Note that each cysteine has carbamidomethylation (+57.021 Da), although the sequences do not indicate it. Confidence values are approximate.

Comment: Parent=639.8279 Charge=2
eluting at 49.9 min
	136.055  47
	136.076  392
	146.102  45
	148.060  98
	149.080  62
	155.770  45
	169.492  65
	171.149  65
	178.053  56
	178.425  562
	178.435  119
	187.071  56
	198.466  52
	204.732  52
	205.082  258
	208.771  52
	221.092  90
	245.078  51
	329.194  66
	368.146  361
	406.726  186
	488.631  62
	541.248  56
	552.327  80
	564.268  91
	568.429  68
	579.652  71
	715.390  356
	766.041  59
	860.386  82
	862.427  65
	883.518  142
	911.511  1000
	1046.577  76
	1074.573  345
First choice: RPALNYPVYGE
Estimated confidence: 0.99
Could also be: none
Modified residues: none | Precursor error: +0.6 ppm | Explained intensity: 66% | Bonds covered: 6 of 10 | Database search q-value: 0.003 | Source protein: Proteoglycan 4 (PRG4, Q92954) | Residues: 1285-1295 | Order taken from the database: R1-N5
Peak annotations:
	136.055  47 [unassigned]
	136.076  392 [imm Y]
	146.102  45 [unassigned]
	148.060  98 [y1]
	149.080  62 [unassigned]
	155.770  45 [unassigned]
	169.492  65 [unassigned]
	171.149  65 [unassigned]
	178.053  56 [unassigned]
	178.425  562 [unassigned]
	178.435  119 [unassigned]
	187.071  56 [y2-18]
	198.466  52 [unassigned]
	204.732  52 [unassigned]
	205.082  258 [y2]
	208.771  52 [unassigned]
	221.092  90 [internal YG]
	245.078  51 [unassigned]
	329.194  66 [unassigned]
	368.146  361 [y3]
	406.726  186 [b7^2]
	488.631  62 [unassigned]
	541.248  56 [unassigned]
	552.327  80 [b5]
	564.268  91 [y5]
	568.429  68 [unassigned]
	579.652  71 [unassigned]
	715.390  356 [b6]
	766.041  59 [unassigned]
	860.386  82 [unassigned]
	862.427  65 [unassigned]
	883.518  142 [a8]
	911.511  1000 [b8]
	1046.577  76 [a9]
	1074.573  345 [b9]

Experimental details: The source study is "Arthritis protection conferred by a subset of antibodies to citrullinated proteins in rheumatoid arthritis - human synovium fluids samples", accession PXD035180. Biological source: Homo sapiens. Synovial fluid from rheumatoid arthritis patients was subjected to immunoprecipitation with monoclonal anti-citrullinated protein antibodies (E4, L2, and the non-citrulline-binding mutant E4m) to identify captured proteins. Immunoprecipitated proteins in 2 M urea, reduced with DTT, alkylated with iodoacetamide, digested with LysC then trypsin, C18 desalted. Label-free nanoLC 80 min gradient on Orbitrap Fusion Lumos. Conditions of this sample: material: synovial fluid, immunoprecipitated; clinical group: rheumatoid arthritis. Enzymatic digestion was performed using trypsin. The instrument in this experiment was Orbitrap Fusion Lumos; ions were fragmented by HCD.